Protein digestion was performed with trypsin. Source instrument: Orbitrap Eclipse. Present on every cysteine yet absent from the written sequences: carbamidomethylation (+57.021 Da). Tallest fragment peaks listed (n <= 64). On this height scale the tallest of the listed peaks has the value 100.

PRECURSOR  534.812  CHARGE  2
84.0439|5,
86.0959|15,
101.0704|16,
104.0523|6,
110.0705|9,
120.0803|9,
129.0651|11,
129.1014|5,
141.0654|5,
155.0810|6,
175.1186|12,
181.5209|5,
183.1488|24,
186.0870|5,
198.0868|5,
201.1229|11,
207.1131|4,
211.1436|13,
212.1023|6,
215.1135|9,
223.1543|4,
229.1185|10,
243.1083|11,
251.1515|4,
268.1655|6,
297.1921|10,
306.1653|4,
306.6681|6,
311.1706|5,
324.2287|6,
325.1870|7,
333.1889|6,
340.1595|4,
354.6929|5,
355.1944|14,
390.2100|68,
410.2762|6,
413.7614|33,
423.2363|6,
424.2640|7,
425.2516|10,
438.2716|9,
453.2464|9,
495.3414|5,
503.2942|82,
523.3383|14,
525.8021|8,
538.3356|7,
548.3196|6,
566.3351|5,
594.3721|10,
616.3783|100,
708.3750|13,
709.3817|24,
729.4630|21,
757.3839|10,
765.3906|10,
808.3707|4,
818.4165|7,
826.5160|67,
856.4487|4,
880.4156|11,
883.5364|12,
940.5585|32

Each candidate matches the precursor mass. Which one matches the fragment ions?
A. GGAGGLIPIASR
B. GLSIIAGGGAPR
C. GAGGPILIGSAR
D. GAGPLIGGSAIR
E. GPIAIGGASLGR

(C)
Count of matched b and y ions: 7 for A, 1 for B, 16 for C, 7 for D and 5 for E.

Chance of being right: 0.99
Annotated peaks: 616.3783 [y6]; 503.2942 [y5]; 390.2100 [y4]; 826.5160 [y8]; 413.7614 [y8++]; 940.5585 [y10]; 183.1488 [internal PI-CO]; 729.4630 [y7]; 101.0704 [a2]; 86.0959 [imm. L/I]; 211.1436 [internal PI]; 175.1186 [y1]; 883.5364 [y9]; 243.1083 [b4]; 129.0651 [b2]; 425.2516 [a6]; 215.1135 [a4]; 453.2464 [b6]; 525.8021 [p-H2O++]; 538.3356 [a7]; 325.1870 [internal GGPI]; 212.1023 [internal GGP]; 548.3196 [b7-H2O]; 324.2287 [internal PIL]; 268.1655 [internal GPI]; 333.1889 [y3]; 155.0810 [internal GP]; 186.0870 [b3]; 566.3351 [b7]; 340.1595 [b5]